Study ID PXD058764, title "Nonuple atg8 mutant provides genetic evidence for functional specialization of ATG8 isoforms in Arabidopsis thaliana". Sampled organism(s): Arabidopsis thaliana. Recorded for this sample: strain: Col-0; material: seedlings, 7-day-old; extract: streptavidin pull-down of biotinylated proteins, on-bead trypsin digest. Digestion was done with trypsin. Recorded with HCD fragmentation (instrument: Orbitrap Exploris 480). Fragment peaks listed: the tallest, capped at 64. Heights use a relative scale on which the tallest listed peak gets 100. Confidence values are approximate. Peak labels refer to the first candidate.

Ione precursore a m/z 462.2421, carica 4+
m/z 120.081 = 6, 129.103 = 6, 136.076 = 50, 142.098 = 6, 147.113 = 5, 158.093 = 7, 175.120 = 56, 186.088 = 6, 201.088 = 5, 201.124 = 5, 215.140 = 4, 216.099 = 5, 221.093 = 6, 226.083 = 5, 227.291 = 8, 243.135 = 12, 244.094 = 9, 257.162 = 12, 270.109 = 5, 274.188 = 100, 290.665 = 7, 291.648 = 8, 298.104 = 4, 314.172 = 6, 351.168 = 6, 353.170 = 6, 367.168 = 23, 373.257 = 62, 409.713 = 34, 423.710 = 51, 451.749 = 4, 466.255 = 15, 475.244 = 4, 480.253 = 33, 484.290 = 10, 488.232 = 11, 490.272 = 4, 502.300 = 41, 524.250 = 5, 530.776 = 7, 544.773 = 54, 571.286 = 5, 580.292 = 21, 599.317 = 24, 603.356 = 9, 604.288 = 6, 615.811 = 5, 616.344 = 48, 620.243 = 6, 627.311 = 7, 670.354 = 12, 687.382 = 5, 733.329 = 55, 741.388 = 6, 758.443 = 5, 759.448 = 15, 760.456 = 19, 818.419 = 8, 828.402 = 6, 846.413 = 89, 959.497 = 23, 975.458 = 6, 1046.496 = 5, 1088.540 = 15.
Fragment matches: y1 = 175.120, y2 = 274.188, y3 = 373.257, y4 = 502.300, y5 = 616.344, y6 = 687.382, b2 = 201.124, b4 = 475.244, b5 = 604.288, b6 = 733.329, b6++ = 367.168, b7 = 846.413, b7++ = 423.710, b8 = 959.497, b8++ = 480.253, b9 = 1088.540, b9++ = 544.773, b10++ = 580.292, b11++ = 615.811, y1-NH3 = 158.093, y2-NH3 = 257.162, y4-H2O = 484.290, y5-NH3 = 599.317, y6-NH3 = 670.354, y7-NH3 = 741.388, b7-H2O = 828.402, b10-H2O++ = 571.286, a7 = 818.419, internal-AN = 186.088, internal-EA = 201.088, internal-EI-CO = 215.140, internal-NE-CO = 216.099, internal-NE-H2O = 226.083, internal-EI = 243.135, internal-NE = 244.094, internal-IEA = 314.172
Hits:
1. ISHHEEIIEAANEVVR (confidence 99%)
Elemental formula: C79H128N24O27; Theoretical neutral mass: 1844.9381 Da; Mass error: +0.7 ppm; Matched intensity: 75%; Backbone bonds with an ion: 13 of 15; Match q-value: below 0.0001